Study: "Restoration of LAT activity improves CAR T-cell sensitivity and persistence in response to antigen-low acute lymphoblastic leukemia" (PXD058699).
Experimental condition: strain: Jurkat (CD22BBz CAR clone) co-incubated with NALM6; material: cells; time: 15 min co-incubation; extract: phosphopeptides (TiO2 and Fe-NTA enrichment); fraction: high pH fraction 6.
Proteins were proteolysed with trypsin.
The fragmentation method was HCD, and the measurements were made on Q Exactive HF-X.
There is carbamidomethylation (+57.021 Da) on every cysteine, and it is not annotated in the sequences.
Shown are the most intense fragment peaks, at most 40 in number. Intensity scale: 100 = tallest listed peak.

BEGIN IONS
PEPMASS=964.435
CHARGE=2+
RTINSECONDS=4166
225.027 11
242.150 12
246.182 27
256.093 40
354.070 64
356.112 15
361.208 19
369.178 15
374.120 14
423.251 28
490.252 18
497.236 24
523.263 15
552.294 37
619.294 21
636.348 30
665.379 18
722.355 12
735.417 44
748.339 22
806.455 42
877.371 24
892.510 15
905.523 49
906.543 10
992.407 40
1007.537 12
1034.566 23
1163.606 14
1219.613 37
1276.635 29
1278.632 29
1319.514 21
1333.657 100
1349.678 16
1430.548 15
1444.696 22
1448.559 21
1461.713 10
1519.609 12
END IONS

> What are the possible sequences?
S(ph)GELQGGPDDNLIEGGGTK(+4)
Confidence in the match: 0.99
Other contenders: none found

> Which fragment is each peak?
  1333.657 y14+
  354.070 b3+
  256.093 b3-H3PO4+
  552.294 y6+
  1219.613 y12+
  1276.635 y13+
  423.251 y5+
  497.236 b5-H3PO4+
  1444.696 y15-NH3+
  665.379 y7+
  369.178 b4-H3PO4+
  892.510 y9+
  1007.537 y10+
  242.150 int. LQ
  722.355 y15-H2O++
  225.027 b2+
  1461.713 y15+

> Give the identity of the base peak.
At m/z 1333.657 the ion is y14+, which denotes the last 14 residues (GGPDDNLIEGGGTK), charge 1+.